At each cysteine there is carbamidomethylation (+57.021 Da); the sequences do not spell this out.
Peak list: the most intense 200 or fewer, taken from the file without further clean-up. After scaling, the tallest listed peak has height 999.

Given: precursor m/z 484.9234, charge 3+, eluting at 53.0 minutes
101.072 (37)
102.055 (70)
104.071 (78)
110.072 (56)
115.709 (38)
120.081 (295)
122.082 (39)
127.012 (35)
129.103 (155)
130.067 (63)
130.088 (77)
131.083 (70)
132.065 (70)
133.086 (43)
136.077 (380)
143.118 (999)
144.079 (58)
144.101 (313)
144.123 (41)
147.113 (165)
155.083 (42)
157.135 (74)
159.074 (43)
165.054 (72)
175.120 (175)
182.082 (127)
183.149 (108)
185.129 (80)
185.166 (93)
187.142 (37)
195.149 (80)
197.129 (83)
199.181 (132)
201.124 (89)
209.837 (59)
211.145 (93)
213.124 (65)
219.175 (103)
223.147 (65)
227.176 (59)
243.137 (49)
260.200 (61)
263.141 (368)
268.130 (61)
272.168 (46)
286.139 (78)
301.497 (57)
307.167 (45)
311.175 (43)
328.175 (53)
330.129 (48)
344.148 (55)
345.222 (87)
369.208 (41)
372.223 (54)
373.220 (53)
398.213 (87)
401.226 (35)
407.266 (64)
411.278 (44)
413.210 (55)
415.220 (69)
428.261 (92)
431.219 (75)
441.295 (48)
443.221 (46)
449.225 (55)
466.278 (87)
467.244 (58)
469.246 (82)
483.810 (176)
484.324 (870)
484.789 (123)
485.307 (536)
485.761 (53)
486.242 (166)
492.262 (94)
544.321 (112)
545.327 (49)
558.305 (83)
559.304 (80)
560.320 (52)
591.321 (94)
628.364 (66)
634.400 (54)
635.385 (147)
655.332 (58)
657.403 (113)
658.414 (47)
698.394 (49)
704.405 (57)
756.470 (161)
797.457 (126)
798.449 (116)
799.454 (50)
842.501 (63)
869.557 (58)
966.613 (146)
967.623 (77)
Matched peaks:
* 136.077 = imm. Y
* 175.120 = y1
* 492.262 = y4
* 428.261 = y4-CH4SO
* 201.124 = a2
* 345.222 = y3
* 102.055 = imm. E
* 415.220 = a4
* 655.332 = y5
* 449.225 = y7++
* 344.148 = b3
* 443.221 = b4
Shortlist: {"IDDVLELYM(+15.99)GIR": "probable"}
Mods: oxidation on M9 | Formula: C64H105N15O21S | Theoretical neutral mass: 1451.7330 Da | Share of listed intensity explained: 12% | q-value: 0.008 | Taxon: Homo sapiens | Order not shown by the fragments: I1-D3, E6-L7, G10-I11

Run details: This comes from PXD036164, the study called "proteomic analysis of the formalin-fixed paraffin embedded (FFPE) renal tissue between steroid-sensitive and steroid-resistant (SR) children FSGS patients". Species of origin: Homo sapiens. Conditions of this sample: material: kidney biopsy, formalin-fixed paraffin-embedded; clinical group: focal segmental glomerulosclerosis (children). Digested with trypsin. MS instrument: Q Exactive HF | fragmentation: HCD.